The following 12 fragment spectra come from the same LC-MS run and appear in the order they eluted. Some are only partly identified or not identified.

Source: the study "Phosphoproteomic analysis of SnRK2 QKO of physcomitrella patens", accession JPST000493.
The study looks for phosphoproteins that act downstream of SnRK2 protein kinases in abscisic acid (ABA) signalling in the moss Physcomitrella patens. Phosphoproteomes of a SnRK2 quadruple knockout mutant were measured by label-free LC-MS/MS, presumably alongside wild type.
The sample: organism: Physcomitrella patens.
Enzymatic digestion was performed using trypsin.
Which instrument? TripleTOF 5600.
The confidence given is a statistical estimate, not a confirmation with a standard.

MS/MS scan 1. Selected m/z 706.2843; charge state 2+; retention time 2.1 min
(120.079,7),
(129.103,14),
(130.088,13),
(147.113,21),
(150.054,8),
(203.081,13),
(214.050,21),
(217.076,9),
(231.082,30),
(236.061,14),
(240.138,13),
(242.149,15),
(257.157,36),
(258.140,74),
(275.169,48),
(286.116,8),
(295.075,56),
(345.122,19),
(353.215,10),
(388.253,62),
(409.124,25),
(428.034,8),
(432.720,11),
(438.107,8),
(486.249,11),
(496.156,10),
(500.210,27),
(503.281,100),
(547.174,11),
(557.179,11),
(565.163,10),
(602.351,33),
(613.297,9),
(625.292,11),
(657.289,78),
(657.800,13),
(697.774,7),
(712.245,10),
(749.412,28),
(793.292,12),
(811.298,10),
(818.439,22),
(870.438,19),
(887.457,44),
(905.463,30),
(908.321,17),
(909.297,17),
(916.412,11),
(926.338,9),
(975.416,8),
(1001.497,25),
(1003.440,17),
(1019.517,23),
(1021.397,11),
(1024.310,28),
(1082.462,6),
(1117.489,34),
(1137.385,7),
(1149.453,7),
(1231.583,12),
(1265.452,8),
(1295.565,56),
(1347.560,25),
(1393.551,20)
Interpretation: FENYGDS[Phospho]MLQK, probability 30%
Identified fragments: 147.11 -> y1, 275.17 -> y2, 388.25 -> y3, 1021.40 -> y8, 1024.31 -> b8, 1137.39 -> b9, 1265.45 -> b10, 129.10 -> y1-H2O, 130.09 -> y1-NH3, 257.16 -> y2-H2O, 258.14 -> y2-NH3, 926.34 -> b8-H3PO4, 657.29 -> p-H3PO4^2, 697.77 -> p-NH3^2, 120.08 -> immonium F

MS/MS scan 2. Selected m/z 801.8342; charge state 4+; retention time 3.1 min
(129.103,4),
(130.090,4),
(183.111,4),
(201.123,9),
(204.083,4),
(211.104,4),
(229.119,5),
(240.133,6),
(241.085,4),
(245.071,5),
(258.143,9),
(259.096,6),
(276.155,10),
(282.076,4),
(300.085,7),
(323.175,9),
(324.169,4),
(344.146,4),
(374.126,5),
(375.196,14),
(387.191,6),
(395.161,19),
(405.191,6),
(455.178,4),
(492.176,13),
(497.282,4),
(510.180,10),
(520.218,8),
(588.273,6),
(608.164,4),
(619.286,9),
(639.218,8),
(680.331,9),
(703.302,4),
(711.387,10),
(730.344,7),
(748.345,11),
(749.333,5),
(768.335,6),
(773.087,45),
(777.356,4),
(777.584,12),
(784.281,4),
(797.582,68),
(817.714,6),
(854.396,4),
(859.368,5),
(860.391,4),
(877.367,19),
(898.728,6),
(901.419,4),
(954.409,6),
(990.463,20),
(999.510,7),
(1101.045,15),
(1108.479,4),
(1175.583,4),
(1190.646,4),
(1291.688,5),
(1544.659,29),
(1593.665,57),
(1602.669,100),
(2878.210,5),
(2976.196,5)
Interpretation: no peptide assigned

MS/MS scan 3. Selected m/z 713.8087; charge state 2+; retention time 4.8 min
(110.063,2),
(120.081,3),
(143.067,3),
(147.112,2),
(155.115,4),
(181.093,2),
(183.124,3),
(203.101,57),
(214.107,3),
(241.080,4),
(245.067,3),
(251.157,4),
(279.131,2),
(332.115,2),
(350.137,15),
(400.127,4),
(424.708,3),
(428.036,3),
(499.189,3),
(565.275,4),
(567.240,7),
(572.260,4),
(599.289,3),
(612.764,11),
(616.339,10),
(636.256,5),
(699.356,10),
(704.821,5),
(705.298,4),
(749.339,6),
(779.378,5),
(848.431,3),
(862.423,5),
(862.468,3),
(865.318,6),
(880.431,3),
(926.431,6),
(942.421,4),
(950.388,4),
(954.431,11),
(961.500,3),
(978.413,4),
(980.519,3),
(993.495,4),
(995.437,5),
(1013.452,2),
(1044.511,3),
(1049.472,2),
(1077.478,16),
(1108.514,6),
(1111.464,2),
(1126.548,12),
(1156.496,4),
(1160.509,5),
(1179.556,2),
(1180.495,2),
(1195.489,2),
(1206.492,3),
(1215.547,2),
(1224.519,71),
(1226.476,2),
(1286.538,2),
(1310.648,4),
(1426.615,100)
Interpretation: none found

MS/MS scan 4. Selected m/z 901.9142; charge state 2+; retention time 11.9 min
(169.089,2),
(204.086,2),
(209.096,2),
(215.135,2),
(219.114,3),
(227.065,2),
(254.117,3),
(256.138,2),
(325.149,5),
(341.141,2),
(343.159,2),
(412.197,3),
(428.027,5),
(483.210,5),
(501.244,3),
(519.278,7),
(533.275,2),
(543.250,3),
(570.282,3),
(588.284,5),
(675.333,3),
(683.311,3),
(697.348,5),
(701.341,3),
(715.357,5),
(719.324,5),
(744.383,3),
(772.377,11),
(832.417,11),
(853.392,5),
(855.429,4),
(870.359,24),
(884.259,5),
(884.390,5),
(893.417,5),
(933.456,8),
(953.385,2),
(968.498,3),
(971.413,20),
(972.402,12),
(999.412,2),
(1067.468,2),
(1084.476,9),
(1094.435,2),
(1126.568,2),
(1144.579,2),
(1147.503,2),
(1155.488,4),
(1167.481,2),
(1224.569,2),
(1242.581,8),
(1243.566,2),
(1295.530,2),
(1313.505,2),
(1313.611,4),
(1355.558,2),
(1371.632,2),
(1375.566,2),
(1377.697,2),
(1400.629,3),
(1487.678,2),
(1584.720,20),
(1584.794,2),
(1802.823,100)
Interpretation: AFPSSASAITPSS[Phospho]PTSSK, probability 75%; alternatively AFPSSASAITPS[Phospho]SPTSSK, probability 20%
Too few site-determining ions to place the modification firmly.
Identified fragments (best match): 519.28 -> y5, 870.36 -> y8, 971.41 -> y9, 1084.48 -> y10, 1242.58 -> y12, 1313.61 -> y13, 1400.63 -> y14, 1487.68 -> y15, 1584.72 -> y16, 219.11 -> b2, 719.32 -> b8, 832.42 -> b9, 933.46 -> b10, 675.33 -> y7-H3PO4, 772.38 -> y8-H3PO4, 953.39 -> y9-H2O, 1067.47 -> y10-NH3, 1144.58 -> y12-H3PO4, 1224.57 -> y12-H2O, 543.25 -> b6-H2O, 893.42 -> p-NH3^2, 1802.82 -> p, 343.16 -> internal PSSA

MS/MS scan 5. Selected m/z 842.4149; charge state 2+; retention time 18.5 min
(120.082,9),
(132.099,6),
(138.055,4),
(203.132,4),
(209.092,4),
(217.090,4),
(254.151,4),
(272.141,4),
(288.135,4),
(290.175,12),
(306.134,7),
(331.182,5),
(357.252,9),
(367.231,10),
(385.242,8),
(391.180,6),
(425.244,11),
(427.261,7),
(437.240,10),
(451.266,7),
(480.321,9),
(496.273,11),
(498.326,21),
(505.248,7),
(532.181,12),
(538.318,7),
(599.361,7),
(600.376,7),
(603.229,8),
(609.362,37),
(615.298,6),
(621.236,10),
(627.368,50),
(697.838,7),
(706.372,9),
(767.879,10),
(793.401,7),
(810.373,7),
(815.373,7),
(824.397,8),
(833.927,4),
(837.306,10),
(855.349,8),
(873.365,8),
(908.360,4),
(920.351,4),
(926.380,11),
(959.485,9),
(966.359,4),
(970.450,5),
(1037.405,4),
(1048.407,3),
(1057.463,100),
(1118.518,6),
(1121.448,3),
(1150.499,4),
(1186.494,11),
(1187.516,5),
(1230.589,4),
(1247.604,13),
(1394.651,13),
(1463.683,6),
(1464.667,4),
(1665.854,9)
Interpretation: LASILEPSS[Phospho]PTAFSAL, probability 80%; alternatively LASILEPS[Phospho]SPTAFSAL, probability 10%
Too few site-determining ions to place the modification firmly.
Identified fragments (best match): 290.18 -> y3, 437.24 -> y4, 706.37 -> y7, 873.37 -> y8, 1057.46 -> y10, 1186.49 -> y11, 385.24 -> b4, 498.33 -> b5, 627.37 -> b6, 1247.60 -> b12, 1394.65 -> b13, 855.35 -> y8-H2O, 959.49 -> y10-H3PO4, 254.15 -> b3-H2O, 367.23 -> b4-H2O, 480.32 -> b5-H2O, 609.36 -> b6-H2O, 1463.68 -> b14-H2O, 120.08 -> immonium F

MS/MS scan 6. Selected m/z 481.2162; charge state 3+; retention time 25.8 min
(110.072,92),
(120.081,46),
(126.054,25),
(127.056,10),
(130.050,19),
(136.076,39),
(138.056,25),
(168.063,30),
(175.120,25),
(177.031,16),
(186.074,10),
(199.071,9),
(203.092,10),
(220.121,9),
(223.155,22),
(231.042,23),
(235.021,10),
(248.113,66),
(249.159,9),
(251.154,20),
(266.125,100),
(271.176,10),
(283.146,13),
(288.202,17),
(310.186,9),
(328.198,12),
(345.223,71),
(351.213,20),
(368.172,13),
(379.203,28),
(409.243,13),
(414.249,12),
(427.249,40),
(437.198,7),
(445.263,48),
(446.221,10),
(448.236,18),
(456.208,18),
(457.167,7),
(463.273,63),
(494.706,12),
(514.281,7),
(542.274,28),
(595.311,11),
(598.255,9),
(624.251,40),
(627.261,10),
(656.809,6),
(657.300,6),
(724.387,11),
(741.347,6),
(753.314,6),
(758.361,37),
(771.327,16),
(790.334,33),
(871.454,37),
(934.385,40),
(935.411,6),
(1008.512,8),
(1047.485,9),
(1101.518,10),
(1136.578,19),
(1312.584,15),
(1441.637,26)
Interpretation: GAHIYFC[Glutathione]GLR, probability 70%
Identified fragments: 175.12 -> y1, 288.20 -> y2, 345.22 -> y3, 753.31 -> y4, 657.30 -> y8^2, 266.13 -> b3, 379.20 -> b4, 542.27 -> b5, 271.18 -> y2-NH3, 328.20 -> y3-NH3, 248.11 -> b3-H2O, 351.21 -> a4, 514.28 -> a5, 1441.64 -> p, 110.07 -> immonium H, 120.08 -> immonium F, 136.08 -> immonium Y

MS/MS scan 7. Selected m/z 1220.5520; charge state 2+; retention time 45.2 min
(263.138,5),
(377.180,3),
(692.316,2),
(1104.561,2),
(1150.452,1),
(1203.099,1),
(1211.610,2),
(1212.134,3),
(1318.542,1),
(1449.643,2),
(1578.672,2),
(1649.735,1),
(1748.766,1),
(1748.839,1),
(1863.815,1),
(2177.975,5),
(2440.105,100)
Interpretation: GHSYSEM[Oxidation]VNESVIEAVDSLNPF, probability 85%
Identified fragments: 263.14 -> y2, 377.18 -> y3, 692.32 -> y6, 1104.56 -> y10, 1150.45 -> b10, 1449.64 -> b13, 1578.67 -> b14, 1649.74 -> b15, 1748.77 -> b16, 1863.82 -> b17, 2177.98 -> b20, 1318.54 -> b12-H2O, 2440.11 -> p

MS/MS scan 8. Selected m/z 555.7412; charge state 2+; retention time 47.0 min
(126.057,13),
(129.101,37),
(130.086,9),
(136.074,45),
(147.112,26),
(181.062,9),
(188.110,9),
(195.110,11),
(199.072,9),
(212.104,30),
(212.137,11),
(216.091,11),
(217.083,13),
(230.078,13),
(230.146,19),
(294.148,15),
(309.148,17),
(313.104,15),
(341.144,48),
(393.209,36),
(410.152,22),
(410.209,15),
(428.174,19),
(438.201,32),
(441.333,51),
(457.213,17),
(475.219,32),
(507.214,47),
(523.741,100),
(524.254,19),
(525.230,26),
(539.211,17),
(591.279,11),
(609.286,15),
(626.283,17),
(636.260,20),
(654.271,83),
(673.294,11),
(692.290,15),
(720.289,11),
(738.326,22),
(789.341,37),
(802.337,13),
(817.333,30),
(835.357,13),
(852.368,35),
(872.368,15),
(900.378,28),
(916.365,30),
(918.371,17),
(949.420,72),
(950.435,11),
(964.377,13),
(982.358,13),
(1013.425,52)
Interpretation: PPNESEYM[Oxidation]K, probability 99%
Identified fragments: 147.11 -> y1, 294.15 -> y2, 457.21 -> y3, 673.29 -> y5, 802.34 -> y6, 916.37 -> y7, 1013.43 -> y8, 507.21 -> y8^2, 195.11 -> b2, 438.20 -> b4, 525.23 -> b5, 654.27 -> b6, 817.33 -> b7, 964.38 -> b8, 129.10 -> y1-H2O, 130.09 -> y1-NH3, 609.29 -> y5-CH4SO, 738.33 -> y6-CH4SO, 852.37 -> y7-CH4SO, 949.42 -> y8-CH4SO, 475.22 -> y8-CH4SO^2, 636.26 -> b6-H2O, 900.38 -> b8-CH4SO, 789.34 -> a7, 523.74 -> p-CH4SO^2, 341.14 -> internal PNE, 428.17 -> internal PNES, 136.07 -> immonium Y

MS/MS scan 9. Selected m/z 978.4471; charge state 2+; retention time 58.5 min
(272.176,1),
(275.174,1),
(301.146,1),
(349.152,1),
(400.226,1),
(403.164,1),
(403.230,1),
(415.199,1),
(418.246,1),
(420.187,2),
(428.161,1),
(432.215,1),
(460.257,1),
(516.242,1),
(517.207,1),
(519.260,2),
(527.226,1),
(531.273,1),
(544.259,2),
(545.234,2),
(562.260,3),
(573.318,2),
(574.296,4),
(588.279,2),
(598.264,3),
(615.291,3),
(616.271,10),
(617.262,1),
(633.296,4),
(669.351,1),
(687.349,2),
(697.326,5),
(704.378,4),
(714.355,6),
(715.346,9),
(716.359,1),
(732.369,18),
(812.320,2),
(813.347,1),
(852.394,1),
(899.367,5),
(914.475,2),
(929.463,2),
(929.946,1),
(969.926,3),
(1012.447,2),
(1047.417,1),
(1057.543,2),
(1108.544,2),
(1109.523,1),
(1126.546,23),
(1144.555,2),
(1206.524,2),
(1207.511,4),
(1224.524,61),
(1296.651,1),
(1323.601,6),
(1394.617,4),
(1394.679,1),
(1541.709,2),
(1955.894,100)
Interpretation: GGVSNFAVPDLSGT[Phospho]NGQGAK, probability 99%
Identified fragments: 275.17 -> y3, 403.23 -> y4, 460.26 -> y5, 574.30 -> y6, 812.32 -> y8, 899.37 -> y9, 1012.45 -> y10, 1224.52 -> y12, 1323.60 -> y13, 1394.62 -> y14, 1541.71 -> y15, 301.15 -> b4, 415.20 -> b5, 562.26 -> b6, 633.30 -> b7, 732.37 -> b8, 1057.54 -> b11, 1144.56 -> b12, 914.48 -> y10-H3PO4, 1206.52 -> y12-H2O, 1207.51 -> y12-NH3, 1296.65 -> y14-H3PO4, 544.26 -> b6-H2O, 545.23 -> b6-NH3, 615.29 -> b7-H2O, 616.27 -> b7-NH3, 714.36 -> b8-H2O, 715.35 -> b8-NH3, 1126.55 -> b12-H2O, 704.38 -> a8, 929.46 -> p-H3PO4^2, 969.93 -> p-NH3^2, 1955.89 -> p, 349.15 -> internal SNF, 420.19 -> internal SNFA

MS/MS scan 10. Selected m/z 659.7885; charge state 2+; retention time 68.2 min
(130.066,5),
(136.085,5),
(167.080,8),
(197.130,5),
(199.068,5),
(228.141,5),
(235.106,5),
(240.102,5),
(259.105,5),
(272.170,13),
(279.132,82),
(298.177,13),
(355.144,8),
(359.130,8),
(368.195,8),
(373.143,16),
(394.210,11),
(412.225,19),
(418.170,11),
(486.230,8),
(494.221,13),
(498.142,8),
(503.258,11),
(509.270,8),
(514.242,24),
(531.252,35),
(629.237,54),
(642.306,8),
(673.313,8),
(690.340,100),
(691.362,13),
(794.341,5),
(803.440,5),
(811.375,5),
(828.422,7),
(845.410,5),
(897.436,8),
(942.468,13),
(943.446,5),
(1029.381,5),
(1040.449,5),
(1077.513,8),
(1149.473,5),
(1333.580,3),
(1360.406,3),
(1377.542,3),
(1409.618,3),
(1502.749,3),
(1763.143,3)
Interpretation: SFS[Phospho]NIPVTNPY, probability 90%; alternatively S[Phospho]FSNIPVTNPY, probability 5%
Too few site-determining ions to place the modification firmly.
Identified fragments (best match): 279.13 -> y2, 494.22 -> y4, 690.34 -> y6, 235.11 -> b2, 673.31 -> y6-NH3, 418.17 -> b4-H3PO4, 531.25 -> b5-H3PO4, 828.42 -> b8-H3PO4, 942.47 -> b9-H3PO4, 509.27 -> internal PVTNP

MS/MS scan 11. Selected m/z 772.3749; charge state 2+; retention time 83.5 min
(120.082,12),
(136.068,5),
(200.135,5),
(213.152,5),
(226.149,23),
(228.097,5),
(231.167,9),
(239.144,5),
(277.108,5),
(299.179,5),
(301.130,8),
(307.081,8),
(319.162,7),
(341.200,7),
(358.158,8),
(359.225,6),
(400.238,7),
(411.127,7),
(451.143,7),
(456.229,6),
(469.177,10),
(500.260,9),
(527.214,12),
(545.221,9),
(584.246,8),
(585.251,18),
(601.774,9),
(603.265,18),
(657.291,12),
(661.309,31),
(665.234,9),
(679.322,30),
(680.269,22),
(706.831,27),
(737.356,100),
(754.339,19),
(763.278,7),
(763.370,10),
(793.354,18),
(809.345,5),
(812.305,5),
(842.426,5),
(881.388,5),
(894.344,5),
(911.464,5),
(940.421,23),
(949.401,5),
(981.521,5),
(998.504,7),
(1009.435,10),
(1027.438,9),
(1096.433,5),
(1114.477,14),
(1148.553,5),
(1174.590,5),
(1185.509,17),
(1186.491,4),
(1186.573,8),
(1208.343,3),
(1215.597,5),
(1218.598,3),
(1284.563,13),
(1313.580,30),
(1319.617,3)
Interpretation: KPS[Phospho]TGELFSSAQVL, probability 65%; alternatively KPST[Phospho]GELFSSAQVL, probability 35%
Too few site-determining ions to place the modification firmly.
Identified fragments (best match): 231.17 -> y2, 359.23 -> y3, 680.27 -> b6, 793.35 -> b7, 940.42 -> b8, 1027.44 -> b9, 1114.48 -> b10, 1185.51 -> b11, 1313.58 -> b12, 657.29 -> b12^2, 706.83 -> b13^2, 842.43 -> b8-H3PO4, 1009.44 -> b9-H2O, 1215.60 -> b12-H3PO4, 763.37 -> p-H2O^2, 120.08 -> immonium F

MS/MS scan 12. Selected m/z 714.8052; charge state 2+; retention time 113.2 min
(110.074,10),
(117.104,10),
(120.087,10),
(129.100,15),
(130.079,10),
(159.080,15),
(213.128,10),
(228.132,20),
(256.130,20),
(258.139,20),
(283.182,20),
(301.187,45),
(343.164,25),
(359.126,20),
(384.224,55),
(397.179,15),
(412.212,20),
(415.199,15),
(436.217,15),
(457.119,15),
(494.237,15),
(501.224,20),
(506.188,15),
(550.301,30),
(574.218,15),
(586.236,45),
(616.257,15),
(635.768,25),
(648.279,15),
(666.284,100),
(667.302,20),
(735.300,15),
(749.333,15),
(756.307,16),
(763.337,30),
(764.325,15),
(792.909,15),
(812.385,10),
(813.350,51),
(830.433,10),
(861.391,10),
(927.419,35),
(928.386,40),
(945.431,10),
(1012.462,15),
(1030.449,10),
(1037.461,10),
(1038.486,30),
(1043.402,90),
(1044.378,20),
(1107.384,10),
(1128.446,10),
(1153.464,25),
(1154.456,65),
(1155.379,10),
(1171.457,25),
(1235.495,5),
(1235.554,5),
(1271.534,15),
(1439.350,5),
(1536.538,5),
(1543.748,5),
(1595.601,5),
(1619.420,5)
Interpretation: SAVQDDFPST[Phospho]PGK, probability 90%; alternatively SAVQDDFPS[Phospho]TPGK, probability 5%
Too few site-determining ions to place the modification firmly.
Identified fragments (best match): 301.19 -> y3, 666.28 -> y6, 813.35 -> y7, 928.39 -> y8, 1043.40 -> y9, 1171.46 -> y10, 586.24 -> y10^2, 635.77 -> y11^2, 501.22 -> b5, 616.26 -> b6, 763.34 -> b7, 1128.45 -> b10, 384.22 -> y4-H3PO4, 648.28 -> y6-H2O, 945.43 -> y9-H3PO4, 1153.46 -> y10-H2O, 1154.46 -> y10-NH3, 1030.45 -> b10-H3PO4, 228.13 -> internal VQ, 506.19 -> internal QDDF